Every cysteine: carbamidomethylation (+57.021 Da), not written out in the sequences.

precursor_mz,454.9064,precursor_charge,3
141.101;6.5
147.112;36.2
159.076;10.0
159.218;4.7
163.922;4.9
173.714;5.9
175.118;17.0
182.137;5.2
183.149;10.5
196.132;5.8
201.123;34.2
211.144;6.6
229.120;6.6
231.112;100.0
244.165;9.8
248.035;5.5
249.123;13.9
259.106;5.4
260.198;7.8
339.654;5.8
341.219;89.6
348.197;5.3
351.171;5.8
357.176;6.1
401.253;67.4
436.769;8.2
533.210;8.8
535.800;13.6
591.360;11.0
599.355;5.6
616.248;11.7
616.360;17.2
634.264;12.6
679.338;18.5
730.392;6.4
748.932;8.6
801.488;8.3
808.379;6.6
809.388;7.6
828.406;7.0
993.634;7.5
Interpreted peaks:
| m/z | ion |
|---|---|
| 147.112 | y1 |
| 616.360 | y5 |
| 634.264 | b5 |
| 616.248 | b5-H2O |
| 244.165 | y4++ |
| 533.210 | b4 |
| 260.198 | y2 |
Possible sequences:
  SCRETIENLLK (prob. 99%)
Molecular formula: C56H99N17O20S
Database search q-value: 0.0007
Protein match: 4Fe-4S ferredoxin-type domain-containing protein (cid-1, Q09409)
Species: Caenorhabditis elegans
Observed mass: 1361.697 Da
Residues whose order the peaks leave open: S1-E4, N8-L9

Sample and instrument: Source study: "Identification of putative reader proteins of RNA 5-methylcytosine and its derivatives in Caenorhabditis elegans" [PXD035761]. Source organism: Caenorhabditis elegans. Sample conditions: material: whole worm lysate, RNA bait pulldown; time: gravid adult; medium: NGM plates with E. coli HB101. Digestion was done with trypsin. Instrument = Q Exactive. Peaks come from MaxQuant's processed lists, in which most multiply charged fragments are given as 1+.